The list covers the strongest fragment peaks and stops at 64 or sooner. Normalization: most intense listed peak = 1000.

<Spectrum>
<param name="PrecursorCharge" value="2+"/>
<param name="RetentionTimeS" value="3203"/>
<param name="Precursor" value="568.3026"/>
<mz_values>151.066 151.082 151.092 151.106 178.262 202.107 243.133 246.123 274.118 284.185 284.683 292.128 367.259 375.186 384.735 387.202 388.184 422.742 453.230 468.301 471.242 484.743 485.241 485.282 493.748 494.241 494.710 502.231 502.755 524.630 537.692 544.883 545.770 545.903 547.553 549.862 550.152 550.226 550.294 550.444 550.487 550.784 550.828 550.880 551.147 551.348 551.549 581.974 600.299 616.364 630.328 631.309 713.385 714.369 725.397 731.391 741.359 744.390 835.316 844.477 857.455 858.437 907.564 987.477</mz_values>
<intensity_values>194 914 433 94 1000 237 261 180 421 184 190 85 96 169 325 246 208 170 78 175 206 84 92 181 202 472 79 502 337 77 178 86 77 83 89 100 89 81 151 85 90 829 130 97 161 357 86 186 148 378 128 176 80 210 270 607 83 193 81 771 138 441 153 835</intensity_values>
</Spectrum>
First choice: QYIDKLNEL
Chance of being right: 0.99
Mods: none; Share of listed intensity explained: 47%; Backbone bonds with an ion: 5 of 8; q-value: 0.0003; Protein match: Girdin (CCDC88A, Q3V6T2); Protein positions: 1358-1366; Species: Homo sapiens; Measured neutral mass: 1134.591 Da
Peak assignments: {"y(2)-H2O": 243.133, "b(2)-H2O": 274.118, "b(2)": 292.128, "y(3)": 375.186, "b(3)-H2O": 387.202, "b(3)-NH3": 388.184, "y(7)²⁺": 422.742, "y(4)-NH3": 471.242, "b(8)-H2O²⁺": 493.748, "b(8)-NH3²⁺": 494.241, "b(4)-H2O": 502.231, "b(8)²⁺": 502.755, "y(5)": 616.364, "b(5)-H2O": 630.328, "b(5)-NH3": 631.309, "y(6)-H2O": 713.385, "y(6)-NH3": 714.369, "y(6)": 731.391, "b(6)-NH3": 744.390, "y(7)": 844.477, "b(7)-H2O": 857.455, "b(7)-NH3": 858.437, "b(8)-NH3": 987.477}

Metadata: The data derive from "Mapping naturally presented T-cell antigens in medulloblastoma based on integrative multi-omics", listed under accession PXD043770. Sample from Homo sapiens. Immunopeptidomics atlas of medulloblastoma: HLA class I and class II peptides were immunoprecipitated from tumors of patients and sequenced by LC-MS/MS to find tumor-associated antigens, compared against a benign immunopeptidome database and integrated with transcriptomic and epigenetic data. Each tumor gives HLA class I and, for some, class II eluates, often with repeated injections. Recorded for this sample: material: brain tumor tissue; clinical group: medulloblastoma; extract: HLA class I immunoprecipitation (W6/32). The peptides were measured without protease digestion. Spectra were recorded on Orbitrap Fusion Lumos using CID fragmentation.